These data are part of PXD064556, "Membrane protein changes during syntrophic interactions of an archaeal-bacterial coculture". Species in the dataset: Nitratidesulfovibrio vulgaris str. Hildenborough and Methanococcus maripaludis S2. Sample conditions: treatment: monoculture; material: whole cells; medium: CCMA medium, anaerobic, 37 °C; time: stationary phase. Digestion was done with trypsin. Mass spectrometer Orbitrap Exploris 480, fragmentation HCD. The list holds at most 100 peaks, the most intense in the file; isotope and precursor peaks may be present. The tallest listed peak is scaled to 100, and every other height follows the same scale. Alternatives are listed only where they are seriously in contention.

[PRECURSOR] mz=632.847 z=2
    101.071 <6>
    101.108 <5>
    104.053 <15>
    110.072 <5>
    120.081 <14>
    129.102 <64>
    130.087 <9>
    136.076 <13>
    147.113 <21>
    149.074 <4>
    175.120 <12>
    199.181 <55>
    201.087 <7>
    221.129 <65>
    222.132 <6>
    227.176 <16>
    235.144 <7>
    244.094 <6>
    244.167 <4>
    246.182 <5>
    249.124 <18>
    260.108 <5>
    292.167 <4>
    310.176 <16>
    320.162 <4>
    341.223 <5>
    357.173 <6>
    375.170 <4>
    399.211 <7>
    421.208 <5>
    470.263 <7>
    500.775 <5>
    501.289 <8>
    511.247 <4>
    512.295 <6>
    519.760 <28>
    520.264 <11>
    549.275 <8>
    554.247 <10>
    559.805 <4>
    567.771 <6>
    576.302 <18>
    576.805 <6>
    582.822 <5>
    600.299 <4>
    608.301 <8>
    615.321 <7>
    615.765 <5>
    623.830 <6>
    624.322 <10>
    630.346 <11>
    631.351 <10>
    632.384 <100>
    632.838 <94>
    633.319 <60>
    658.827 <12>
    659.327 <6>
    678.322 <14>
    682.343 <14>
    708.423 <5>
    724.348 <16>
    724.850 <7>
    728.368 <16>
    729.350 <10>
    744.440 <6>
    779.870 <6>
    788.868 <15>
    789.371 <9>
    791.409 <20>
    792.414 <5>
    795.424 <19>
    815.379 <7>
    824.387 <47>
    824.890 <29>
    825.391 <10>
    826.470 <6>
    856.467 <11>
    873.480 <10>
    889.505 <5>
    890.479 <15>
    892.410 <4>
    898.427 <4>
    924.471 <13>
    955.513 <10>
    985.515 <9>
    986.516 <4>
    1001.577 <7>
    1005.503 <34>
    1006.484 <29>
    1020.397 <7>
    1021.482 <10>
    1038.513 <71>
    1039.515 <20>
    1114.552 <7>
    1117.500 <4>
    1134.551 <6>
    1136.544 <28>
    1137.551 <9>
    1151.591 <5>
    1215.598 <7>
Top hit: LINELKDEYK, 99%
Mods: none; Elemental formula: C57H93N13O19; Calculated mass: 1263.6711 Da; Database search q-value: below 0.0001; Source protein: ATP/GTP-binding site motif A (P-loop):HypB/UreG, nucleotide-binding:Hydrogenase accessory protein HypB (MMP1520, Q6LX33); Protein positions: 53-62; Protein's organism: Methanococcus maripaludis; Precursor neutral mass: 1263.679 Da
Ion assignments: 101.108 Imm-K | 129.102 y1-H2O+ | 130.087 y1-NH3+ | 136.076 Imm-Y | 147.113 y1+ | 199.181 a2+ | 227.176 b2+ | 292.167 y2-H2O+ | 310.176 y2+ | 341.223 b3+ | 421.208 y3-H2O+ | 470.263 b4+ | 511.247 y8-NH3++ | 519.760 y8++ | 520.264 y8++ iso1 | 554.247 y4+ | 576.302 y9++ | 576.805 y9++ iso1 | 682.343 y5+ | 795.424 y6+ | 826.470 b7+ | 924.471 y7+ | 955.513 b8+ | 1021.482 y8-NH3+ | 1038.513 y8+ | 1039.515 y8+ iso1 | 1151.591 y9+
Further peaks fit a co-eluting peptide: TFAEMTTEEKSEISHR (3+), giving 175.120 y1+ | 249.124 b2+ | 320.162 b3+ | 399.211 y3+ | 512.295 y4+ | 728.368 y6+ | 856.467 y7+ | 985.515 y8+ | 1114.552 y9+ | 1215.598 y10+